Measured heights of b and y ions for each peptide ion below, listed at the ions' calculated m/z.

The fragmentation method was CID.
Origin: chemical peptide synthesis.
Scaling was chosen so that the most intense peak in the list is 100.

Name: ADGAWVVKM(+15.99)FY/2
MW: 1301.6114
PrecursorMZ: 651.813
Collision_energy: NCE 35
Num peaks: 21
244.093 8 b(3)
315.130 15 b(4)
329.150 23 y(2)
414.224 8 b(8)^2
476.185 15 y(3)
487.742 56 b(9)^2
501.209 28 b(5)
530.270 3 y(8)^2
558.781 5 y(9)^2
561.276 100 b(10)^2
600.278 49 b(6)
604.280 77 y(4)
616.294 5 y(10)^2
699.346 38 b(7)
703.348 67 y(5)
802.417 54 y(6)
827.441 15 b(8)
974.476 46 b(9)
988.496 31 y(7)
1059.533 3 y(8)
1121.545 36 b(10)

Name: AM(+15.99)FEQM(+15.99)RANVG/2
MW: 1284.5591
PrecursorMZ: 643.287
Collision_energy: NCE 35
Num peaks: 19
219.080 2 b(2)
289.151 1 y(3)
366.148 2 b(3)
495.191 3 b(4)
499.215 2 b(8)^2
516.289 5 y(5)
534.251 5 y(9)^2
556.237 33 b(9)^2
605.771 100 b(10)^2
607.768 2 y(10)^2
623.249 1 b(5)
663.324 3 y(6)
770.285 2 b(6)
791.383 3 y(7)
920.425 2 y(8)
926.386 2 b(7)
997.423 5 b(8)
1067.494 7 y(9)
1111.466 1 b(9)

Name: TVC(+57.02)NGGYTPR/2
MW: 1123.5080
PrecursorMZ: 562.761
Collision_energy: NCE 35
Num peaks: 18
175.119 1 y(1)
201.123 8 b(2)
272.172 11 y(2)
361.154 9 b(3)
373.219 20 y(3)
462.703 100 y(8)^2
475.197 5 b(4)
512.237 3 y(9)^2
532.218 6 b(5)
536.283 8 y(4)
589.240 2 b(6)
593.304 6 y(5)
650.326 11 y(6)
752.303 7 b(7)
764.369 19 y(7)
853.351 5 b(8)
924.399 50 y(8)
950.404 1 b(9)